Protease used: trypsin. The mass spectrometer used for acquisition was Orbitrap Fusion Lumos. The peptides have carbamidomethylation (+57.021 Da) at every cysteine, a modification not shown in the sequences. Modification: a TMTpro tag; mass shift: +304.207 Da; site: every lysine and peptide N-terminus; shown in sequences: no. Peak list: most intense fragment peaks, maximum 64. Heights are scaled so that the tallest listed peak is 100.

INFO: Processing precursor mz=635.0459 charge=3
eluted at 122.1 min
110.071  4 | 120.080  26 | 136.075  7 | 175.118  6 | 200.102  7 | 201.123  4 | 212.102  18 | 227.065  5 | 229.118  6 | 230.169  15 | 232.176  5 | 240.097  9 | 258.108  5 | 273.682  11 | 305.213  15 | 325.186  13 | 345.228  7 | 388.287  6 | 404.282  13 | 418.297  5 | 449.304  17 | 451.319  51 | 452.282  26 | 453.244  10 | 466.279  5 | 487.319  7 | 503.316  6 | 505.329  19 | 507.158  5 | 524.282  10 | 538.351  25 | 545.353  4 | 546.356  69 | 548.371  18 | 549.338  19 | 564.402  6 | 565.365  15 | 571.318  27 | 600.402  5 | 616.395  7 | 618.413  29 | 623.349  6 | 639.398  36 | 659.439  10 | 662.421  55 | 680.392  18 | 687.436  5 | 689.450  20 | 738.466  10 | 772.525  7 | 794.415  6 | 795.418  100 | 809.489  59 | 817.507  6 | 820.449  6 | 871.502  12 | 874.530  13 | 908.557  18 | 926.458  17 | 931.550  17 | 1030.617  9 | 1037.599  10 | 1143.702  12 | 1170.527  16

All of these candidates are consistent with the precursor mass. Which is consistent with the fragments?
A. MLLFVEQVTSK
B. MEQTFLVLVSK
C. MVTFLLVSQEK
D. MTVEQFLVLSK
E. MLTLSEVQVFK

A fits best.

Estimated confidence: almost certain
Peak assignments: {"120.080": "immonium F", "305.213": "intact tag", "451.319": "y1", "538.351": "y2", "549.338": "b2", "639.398": "y3", "662.421": "b3", "738.466": "y4", "809.489": "b4", "908.557": "b5", "1037.599": "b6"}